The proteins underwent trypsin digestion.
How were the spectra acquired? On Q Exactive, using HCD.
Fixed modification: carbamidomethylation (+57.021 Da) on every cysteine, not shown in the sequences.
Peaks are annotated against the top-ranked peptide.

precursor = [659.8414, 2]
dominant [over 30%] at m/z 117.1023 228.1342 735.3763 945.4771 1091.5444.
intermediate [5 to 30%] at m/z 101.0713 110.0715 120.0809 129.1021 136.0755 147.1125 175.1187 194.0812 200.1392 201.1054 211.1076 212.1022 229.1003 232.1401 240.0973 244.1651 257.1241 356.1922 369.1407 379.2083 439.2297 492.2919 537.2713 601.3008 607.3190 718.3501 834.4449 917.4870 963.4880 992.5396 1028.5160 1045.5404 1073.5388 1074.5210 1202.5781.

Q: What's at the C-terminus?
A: Arginine, symbol R.

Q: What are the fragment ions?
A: y(1) +R (175.1187) | y(2) +G (232.1401) | y(3) +F (379.2083) | y(4) +L (492.2919) | y(5) +D (607.3190) | y(6) +Q (735.3763) | y(7) +V (834.4449) | y(8) +T(+27.99) (963.4880) | y(9) +Q (1091.5444) | b(2) +VQ (228.1342) | b(3) +Q (356.1922) | y(6)-NH3 (718.3501) | y(8)-H2O (945.4771) | y(9)-H2O (1073.5388) | y(9)-NH3 (1074.5210) | y(9)-H2O^2 (537.2713) | y(10)-NH3 (1202.5781) | y(10)-H2O^2 (601.3008) | b(2)-NH3 (211.1076) | a(2) (200.1392) | int. QQ (257.1241) | immonium Q (101.0713) | immonium F (120.0809)

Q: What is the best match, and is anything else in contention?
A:
  VQQT(+27.99)VQDLFGR [probable]

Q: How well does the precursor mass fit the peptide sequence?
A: The calculated m/z is 659.8411, so the error is +0.4 ppm.

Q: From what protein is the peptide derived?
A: Stress-70 protein, mitochondrial (HSPA9, P38646), residues 395 to 405.